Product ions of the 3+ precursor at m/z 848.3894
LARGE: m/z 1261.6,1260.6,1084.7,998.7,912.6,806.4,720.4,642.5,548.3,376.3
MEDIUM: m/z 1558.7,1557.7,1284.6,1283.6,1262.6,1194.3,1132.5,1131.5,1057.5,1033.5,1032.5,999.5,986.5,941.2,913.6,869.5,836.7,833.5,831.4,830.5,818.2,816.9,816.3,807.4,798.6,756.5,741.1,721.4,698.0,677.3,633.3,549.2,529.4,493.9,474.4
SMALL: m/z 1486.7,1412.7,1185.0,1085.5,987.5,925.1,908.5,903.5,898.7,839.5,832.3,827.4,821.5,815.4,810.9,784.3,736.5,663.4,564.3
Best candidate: [TMT6plex]-SC[Carbamidomethyl]AEEPEVEPEAHEGDGDK[TMT6plex]
Confidence: 0.99
Calculated monoisotopic mass: 2542.1535 Da
Precursor error: -2.8 ppm
Share of listed intensity explained: 76%
Cleavages seen: 11 of 18
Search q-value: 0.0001
Source protein: Hepatoma-derived growth factor (Hdgf, Q8VHK7)
Order not shown by the fragments: S1-E4, P10-E11, H13-E14, D16-D18
Ions assigned: y1 (376.3); y4 (663.4); y5 (720.4); y7 (986.5); y7^2+ (493.9); y8 (1057.5); y8^2+ (529.4); y10 (1283.6); y10^2+ (642.5); y11 (1412.7); y12^2+ (756.5); y14^2+ (869.5); b4 (677.3); b5 (806.4); b6 (903.5); b7 (1032.5); b8 (1131.5); b9 (1260.6); b11 (1486.7); b12 (1557.7); b14^2+ (912.6); b15^2+ (941.2); b18^2+ (1084.7); y10-H2O^2+ (633.3); y11-H2O^2+ (698.0); y15-H2O^2+ (925.1); y3 or b3 (548.3); y16^2+ or b16^2+ (998.7); y5 isotope (721.4); b5 isotope (807.4); y7 isotope (987.5); b7 isotope (1033.5); b8 isotope (1132.5); b9 isotope (1261.6); y10 isotope (1284.6); b12 isotope (1558.7)

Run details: Sample source (organism): Rattus norvegicus. Conditions of this sample: strain: Han Wistar (RjHan:WI); time: 12 weeks on diet; diet: CDAA and CSAA animals mixed in one TMT plex. The digesting enzyme was trypsin. Setup: Orbitrap Fusion Lumos, CID. Fragment tolerance: 0.5 m/z.